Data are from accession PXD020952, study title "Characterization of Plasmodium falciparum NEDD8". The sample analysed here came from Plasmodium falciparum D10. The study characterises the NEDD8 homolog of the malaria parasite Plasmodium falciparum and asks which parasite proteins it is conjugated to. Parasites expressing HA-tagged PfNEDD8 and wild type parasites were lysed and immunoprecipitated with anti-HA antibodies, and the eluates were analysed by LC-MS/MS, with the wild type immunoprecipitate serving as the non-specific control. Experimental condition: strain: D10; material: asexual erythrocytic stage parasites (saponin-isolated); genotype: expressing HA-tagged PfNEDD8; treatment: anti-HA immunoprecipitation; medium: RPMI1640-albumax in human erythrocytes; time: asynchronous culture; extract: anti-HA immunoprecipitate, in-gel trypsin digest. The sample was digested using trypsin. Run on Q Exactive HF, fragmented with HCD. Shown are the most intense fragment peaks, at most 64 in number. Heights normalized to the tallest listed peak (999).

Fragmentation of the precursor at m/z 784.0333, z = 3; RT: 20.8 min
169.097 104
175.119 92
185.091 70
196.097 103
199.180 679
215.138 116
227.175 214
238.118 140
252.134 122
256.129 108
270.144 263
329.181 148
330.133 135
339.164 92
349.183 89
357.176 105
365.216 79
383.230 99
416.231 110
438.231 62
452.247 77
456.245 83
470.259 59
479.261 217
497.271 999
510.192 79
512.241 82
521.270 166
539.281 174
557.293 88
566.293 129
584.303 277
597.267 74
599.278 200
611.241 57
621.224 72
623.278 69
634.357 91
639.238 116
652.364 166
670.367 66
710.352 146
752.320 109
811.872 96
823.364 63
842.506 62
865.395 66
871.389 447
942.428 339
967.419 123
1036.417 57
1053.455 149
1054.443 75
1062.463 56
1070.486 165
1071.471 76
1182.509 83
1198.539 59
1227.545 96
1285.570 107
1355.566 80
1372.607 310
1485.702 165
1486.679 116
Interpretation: LLEGEDAHLSSQQASGQSYSSR, probability 0.99
Mods: none
Explained intensity: 36%
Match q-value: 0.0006
Taxon: Homo sapiens
Measured neutral mass: 2349.078 Da
Annotation: 175.12: y1, 349.18: y3, 512.24: y4, 599.28: y5, 871.39: y8, 942.43: y9, 1070.49: y10, 1198.54: y11, 1285.57: y12, 1372.61: y13, 1485.70: y14, 811.87: y15^2, 1062.46: y20^2, 227.18: b2, 865.40: b8, 1053.46: y10-NH3, 1355.57: y13-NH3, 199.18: a2